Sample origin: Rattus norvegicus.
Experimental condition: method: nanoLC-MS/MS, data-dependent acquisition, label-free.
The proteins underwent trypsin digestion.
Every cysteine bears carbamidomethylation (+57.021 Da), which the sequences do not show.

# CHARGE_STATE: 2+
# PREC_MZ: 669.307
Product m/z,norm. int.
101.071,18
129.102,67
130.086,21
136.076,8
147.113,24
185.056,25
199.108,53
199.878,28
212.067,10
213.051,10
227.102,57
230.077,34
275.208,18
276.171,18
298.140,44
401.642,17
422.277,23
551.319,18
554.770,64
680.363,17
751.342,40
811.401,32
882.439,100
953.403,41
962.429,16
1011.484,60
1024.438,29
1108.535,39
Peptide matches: {"DNPEAMEEFKK": "very strong, 99%"}
Mods: none
Monoisotopic mass: 1336.5969 Da
Bond coverage: 9 of 10
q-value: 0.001
Precursor neutral mass: 1336.599 Da
Annotation: 129.10 is y1-18 | 130.09 is y1-17 | 147.11 is y1 | 199.11 is int PE-28 | 212.07 is b2-18 | 213.05 is b2-17 | 227.10 is int PE | 230.08 is b2 | 275.21 is y2 | 276.17 is int FK | 298.14 is int PEA | 422.28 is y3 | 551.32 is y4 | 554.77 is y9^2 | 680.36 is y5 | 811.40 is y6 | 882.44 is y7 | 1011.48 is y8 | 1108.54 is y9